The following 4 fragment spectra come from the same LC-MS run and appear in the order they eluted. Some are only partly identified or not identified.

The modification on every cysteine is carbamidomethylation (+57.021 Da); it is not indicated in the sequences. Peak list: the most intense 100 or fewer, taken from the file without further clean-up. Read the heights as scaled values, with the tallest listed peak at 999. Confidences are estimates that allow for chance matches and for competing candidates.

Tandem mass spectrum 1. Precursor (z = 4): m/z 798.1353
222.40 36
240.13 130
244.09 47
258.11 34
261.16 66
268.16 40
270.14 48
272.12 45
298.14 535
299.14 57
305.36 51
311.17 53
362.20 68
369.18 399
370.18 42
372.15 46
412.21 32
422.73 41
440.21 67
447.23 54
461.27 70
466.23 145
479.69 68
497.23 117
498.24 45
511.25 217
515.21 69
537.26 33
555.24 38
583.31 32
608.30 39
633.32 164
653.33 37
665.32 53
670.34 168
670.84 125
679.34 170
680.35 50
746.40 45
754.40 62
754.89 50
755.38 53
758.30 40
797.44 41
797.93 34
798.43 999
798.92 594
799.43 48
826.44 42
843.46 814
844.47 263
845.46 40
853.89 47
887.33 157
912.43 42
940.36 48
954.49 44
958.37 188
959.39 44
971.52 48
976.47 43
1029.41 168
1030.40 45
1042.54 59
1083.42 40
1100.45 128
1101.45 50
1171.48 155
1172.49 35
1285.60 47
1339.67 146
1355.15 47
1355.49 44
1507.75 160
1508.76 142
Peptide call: DGAQEEGAEAAAAPAEAAAPAPAEAQPLGDVTNK isolated at M+1
ID confidence: firm, 99%
Runners-up: none
Elemental formula: C133H210N38O53 | Observed mass: 3188.512 Da (M+1 peak)
Peak assignments:
| m/z | ion |
|---|---|
| 240.13 | AAP internal |
| 244.09 | b3 |
| 258.11 | QE internal |
| 261.16 | y2 |
| 268.16 | PLG internal |
| 272.12 | AEA internal |
| 298.14 | PAE internal |
| 299.14 | PAE internal isotope |
| 311.17 | AAAP internal |
| 362.20 | y3 |
| 369.18 | APAE internal |
| 370.18 | APAE internal isotope |
| 372.15 | b4 |
| 440.21 | PAEAA internal |
| 461.27 | y4 |
| 466.23 | PAPAE internal |
| 497.23 | PAEAQ internal |
| 498.24 | PAEAQ internal isotope |
| 511.25 | PAEAAA internal |
| 583.31 | PLGDVT internal |
| 633.32 | y6 |
| 670.34 | y13^2 |
| 670.84 | y13^2 isotope |
| 746.40 | y7 |
| 754.40 | y15^2 |
| 758.30 | b8 |
| 826.44 | y8-17 |
| 843.46 | y8 |
| 844.47 | y8 isotope |
| 845.46 | y8 2nd isotope |
| 887.33 | b9 |
| 940.36 | b10-18 |
| 954.49 | y9-17 |
| 958.37 | b10 |
| 971.52 | y9 |
| 1029.41 | b11 |
| 1042.54 | y10 |
| 1083.42 | b12-17 |
| 1100.45 | b12 |
| 1101.45 | b12 isotope |
| 1171.48 | b13 |
| 1172.49 | b13 isotope |
| 1339.67 | y13 |
| 1507.75 | y15 |
| 1508.76 | y15 isotope |

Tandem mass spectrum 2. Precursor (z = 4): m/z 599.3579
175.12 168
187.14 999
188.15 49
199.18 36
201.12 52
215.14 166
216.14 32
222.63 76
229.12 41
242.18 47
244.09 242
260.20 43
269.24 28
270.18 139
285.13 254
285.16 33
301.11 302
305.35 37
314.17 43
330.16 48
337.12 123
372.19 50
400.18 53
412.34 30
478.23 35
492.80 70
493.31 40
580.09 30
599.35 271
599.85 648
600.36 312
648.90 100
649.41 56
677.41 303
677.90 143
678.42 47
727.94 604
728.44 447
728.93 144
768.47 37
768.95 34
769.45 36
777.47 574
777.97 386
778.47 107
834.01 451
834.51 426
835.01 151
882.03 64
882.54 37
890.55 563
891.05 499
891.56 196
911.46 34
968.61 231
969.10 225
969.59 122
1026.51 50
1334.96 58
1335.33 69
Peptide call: TLDQGVLLVTGPFKINGVPLRR isolated at M+1
ID confidence: good, 90%
Runners-up: none
Elemental formula: C109H185N31O29 | Observed mass: 2393.402 Da (M+1 peak)
Peak assignments:
| m/z | ion |
|---|---|
| 175.12 | y1 |
| 187.14 | a2 |
| 188.15 | a2 isotope |
| 201.12 | VT internal |
| 215.14 | b2 |
| 216.14 | b2 isotope |
| 229.12 | LD internal |
| 242.18 | KI internal |
| 244.09 | DQ internal |
| 270.18 | GVL internal |
| 301.11 | DQG internal |
| 330.16 | b3 |
| 400.18 | DQGV internal |
| 648.90 | y11^2 |
| 677.41 | y12^2 |
| 727.94 | y13^2 |
| 728.44 | y13^2 isotope |
| 728.93 | y13^2 2nd isotope |
| 768.47 | y14-18^2 |
| 768.95 | y14-17^2 |
| 769.45 | y14-17^2 isotope |
| 777.47 | y14^2 |
| 777.97 | y14^2 isotope |
| 778.47 | y14^2 2nd isotope |
| 834.01 | y15^2 |
| 834.51 | y15^2 isotope |
| 835.01 | y15^2 2nd isotope |
| 882.03 | y16-17^2 |
| 882.54 | y16-17^2 isotope |
| 890.55 | y16^2 |
| 891.05 | y16^2 isotope |
| 891.56 | y16^2 2nd isotope |

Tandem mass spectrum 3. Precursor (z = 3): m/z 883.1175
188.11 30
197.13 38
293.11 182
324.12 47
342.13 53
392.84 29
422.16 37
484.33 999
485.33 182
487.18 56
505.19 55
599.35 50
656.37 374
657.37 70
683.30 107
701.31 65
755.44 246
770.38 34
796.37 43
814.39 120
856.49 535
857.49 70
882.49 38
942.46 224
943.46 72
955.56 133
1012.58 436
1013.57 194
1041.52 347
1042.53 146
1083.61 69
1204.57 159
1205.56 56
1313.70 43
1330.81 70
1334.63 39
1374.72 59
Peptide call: IN[+0.9840]GDQATIQVYEETAGVTVGDPVLR isolated at M+1
ID confidence: good, 85%
Runners-up: none
Elemental formula: C114H184N30O42 | Observed mass: 2646.331 Da (M+1 peak)
Peak assignments:
| m/z | ion |
|---|---|
| 197.13 | PV internal |
| 293.11 | YE internal |
| 422.16 | YEE internal |
| 484.33 | y4 |
| 485.33 | y4 isotope |
| 599.35 | y5 |
| 656.37 | y6 |
| 657.37 | y6 isotope |
| 683.30 | b7-18 |
| 701.31 | b7 |
| 755.44 | y7 |
| 796.37 | b8-18 |
| 814.39 | b8 |
| 856.49 | y8 |
| 857.49 | y8 isotope |
| 942.46 | b9 |
| 943.46 | b9 isotope |
| 955.56 | y9 |
| 1012.58 | y10 |
| 1041.52 | b10 |
| 1042.53 | b10 isotope |
| 1083.61 | y11 |
| 1204.57 | b11 |
| 1313.70 | y13 |

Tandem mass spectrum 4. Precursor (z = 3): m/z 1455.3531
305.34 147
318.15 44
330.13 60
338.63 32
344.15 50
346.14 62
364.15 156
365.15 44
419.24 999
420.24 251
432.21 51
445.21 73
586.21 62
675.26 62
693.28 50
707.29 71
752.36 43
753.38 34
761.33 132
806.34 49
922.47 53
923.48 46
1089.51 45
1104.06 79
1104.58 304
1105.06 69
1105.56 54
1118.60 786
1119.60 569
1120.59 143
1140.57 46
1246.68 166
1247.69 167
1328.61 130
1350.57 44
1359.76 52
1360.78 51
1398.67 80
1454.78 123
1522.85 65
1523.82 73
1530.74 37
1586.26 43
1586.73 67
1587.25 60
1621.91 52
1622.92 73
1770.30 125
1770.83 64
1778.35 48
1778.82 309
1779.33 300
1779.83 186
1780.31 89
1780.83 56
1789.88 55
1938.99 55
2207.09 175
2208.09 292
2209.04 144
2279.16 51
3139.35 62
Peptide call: EYAVDDLPTWNFDGSSTGQAPGDNSDVYLKPVAVFADPFR isolated at M+3
ID confidence: tentative, 40%
Runners-up: EYAVDDLPTWNFDGSSTGQAPGDN[+0.9840]SDVYLKPVAVFADPFR isolated at M+2 (speculative, 35%); EYAVDDLPTWNFDGSSTGQ[+0.9840]APGDNSDVYLKPVAVFADPFR isolated at M+2 (speculative, 10%)
Observed mass: 4363.037 Da (M+3 peak)
Peak assignments, assuming the first:
| m/z | ion |
|---|---|
| 330.13 | VDD internal |
| 344.15 | DDL internal |
| 346.14 | b3-18 |
| 364.15 | b3 |
| 365.15 | b3 isotope |
| 419.24 | y3 |
| 420.24 | y3 isotope |
| 445.21 | b4-18 |
| 586.21 | PGDNSD internal |
| 675.26 | b6-18 |
| 693.28 | b6 |
| 752.36 | y6 |
| 761.33 | PTWNFD internal |
| 922.47 | y8 |
| 923.48 | y8 isotope |
| 1104.06 | y20^2 |
| 1118.60 | y10 |
| 1119.60 | y10 isotope |
| 1246.68 | y11 |
| 1359.76 | y12 |
| 1522.85 | y13 |
| 1586.26 | y30^2 |
| 1621.91 | y14 |
| 1622.92 | y14 isotope |
| 1778.35 | y33^2 |
| 2207.09 | y20 |
| 2208.09 | y20 isotope |

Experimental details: Sample origin: Verticillium dahliae JR2. The study characterises the four velvet proteins of the plant-pathogenic fungus Verticillium dahliae (Vel1, Vel2, Vel3, Vos1) in development, secondary metabolism and tomato infection. For the proteomics part, GFP-tagged velvet proteins were affinity-purified from vegetative mycelium with GFP-Trap beads and compared with free GFP and wild-type controls to find interaction partners. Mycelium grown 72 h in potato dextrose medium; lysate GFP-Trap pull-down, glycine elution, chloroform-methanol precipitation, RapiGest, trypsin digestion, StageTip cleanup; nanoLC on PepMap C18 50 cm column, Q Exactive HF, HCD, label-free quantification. Proteins were digested with trypsin. Fragmentation was carried out by HCD, with Q Exactive HF as the instrument.